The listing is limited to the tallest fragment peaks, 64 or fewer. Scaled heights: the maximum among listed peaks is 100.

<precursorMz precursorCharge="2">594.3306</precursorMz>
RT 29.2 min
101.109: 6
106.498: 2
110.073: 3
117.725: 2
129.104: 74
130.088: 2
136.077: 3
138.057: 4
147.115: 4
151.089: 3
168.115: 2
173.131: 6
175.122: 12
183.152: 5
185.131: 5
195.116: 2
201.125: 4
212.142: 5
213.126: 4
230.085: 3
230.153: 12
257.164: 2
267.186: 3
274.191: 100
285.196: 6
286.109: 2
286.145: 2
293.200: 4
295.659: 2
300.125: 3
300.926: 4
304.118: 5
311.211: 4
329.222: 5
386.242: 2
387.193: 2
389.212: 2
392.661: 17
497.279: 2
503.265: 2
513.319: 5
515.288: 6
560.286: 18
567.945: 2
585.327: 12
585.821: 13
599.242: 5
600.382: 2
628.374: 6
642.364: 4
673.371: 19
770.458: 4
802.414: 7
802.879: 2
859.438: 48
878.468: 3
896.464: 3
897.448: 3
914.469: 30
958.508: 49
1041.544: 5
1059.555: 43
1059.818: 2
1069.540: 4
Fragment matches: 101.109: a1, 173.131: internal TV-CO, 175.122: y1, 201.125: internal TV, 212.142: b2-H2O, 213.126: b2-NH3, 230.153: b2, 257.164: y2-NH3, 274.191: y2, 286.145: internal VGE, 311.211: b3-H2O, 329.222: b3, 386.242: b4, 387.193: internal TVGE, 497.279: b5-H2O, 503.265: y4, 515.288: b5, 560.286: y5, 585.327: parent-H2O^2, 585.821: parent-NH3^2, 600.382: a6, 628.374: b6, 673.371: y6, 802.414: y7, 859.438: y8, 896.464: b9-H2O, 897.448: b9-NH3, 914.469: b9, 958.508: y9, 1041.544: y10-H2O, 1059.555: y10
Possible sequences:
1. KTVGEIGNDVR (confidence 99%)
Modifications: none | Mass error: +13.5 ppm | Backbone bonds with an ion: 9 of 10 | Taxon: Leuconostoc gelidum

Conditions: Digested with trypsin. Instrument and fragmentation method: Q Exactive HF-X, HCD.